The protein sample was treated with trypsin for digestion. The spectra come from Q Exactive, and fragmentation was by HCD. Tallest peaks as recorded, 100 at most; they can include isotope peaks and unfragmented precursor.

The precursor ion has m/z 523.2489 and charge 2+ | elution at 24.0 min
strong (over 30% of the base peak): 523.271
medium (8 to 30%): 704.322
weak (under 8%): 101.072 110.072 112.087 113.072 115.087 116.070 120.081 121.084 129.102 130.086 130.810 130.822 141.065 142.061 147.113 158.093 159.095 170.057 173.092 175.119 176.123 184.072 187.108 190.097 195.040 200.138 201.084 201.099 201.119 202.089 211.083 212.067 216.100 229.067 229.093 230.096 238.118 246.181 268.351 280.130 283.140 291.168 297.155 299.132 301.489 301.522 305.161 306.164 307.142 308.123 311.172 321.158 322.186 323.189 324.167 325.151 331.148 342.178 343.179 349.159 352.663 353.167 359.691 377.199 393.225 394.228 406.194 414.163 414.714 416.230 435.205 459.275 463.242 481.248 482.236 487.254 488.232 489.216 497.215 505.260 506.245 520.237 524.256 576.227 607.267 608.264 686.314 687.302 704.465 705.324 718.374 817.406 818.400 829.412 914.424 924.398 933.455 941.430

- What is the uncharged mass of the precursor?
  First m/z − 1.00728, then × 2: 1044.483 Da.

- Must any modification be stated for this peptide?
  None.

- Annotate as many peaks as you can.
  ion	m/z
y1 +K	147.113
y3 +GS	291.168
y4 +D	406.194
y5 +N	520.237
y6 +S	607.267
y7 +P	704.322
y7²⁺	352.663
y8 +L	817.406
b2 +NN	229.093
b3 +L	342.178
y1-H2O	129.102
y1-NH3	130.086
y7-H2O	686.314
y7-NH3	687.302
y9-NH3	914.424
b2-H2O	211.083
b2-NH3	212.067
b3-H2O	324.167
b3-NH3	325.151
a2	201.099
internal-PSND	414.163
b2 13C	230.096
b3 13C	343.179
y7²⁺ 13C	353.167
y6 13C	608.264
y7 13C	705.324

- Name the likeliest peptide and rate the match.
  NNLPSNDGSK 0.99

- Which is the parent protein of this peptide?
  Nucleolar transcription factor 1 (UBTF, A0A8V1A889, Gallus gallus), residues 10 to 19.

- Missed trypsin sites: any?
  It has none.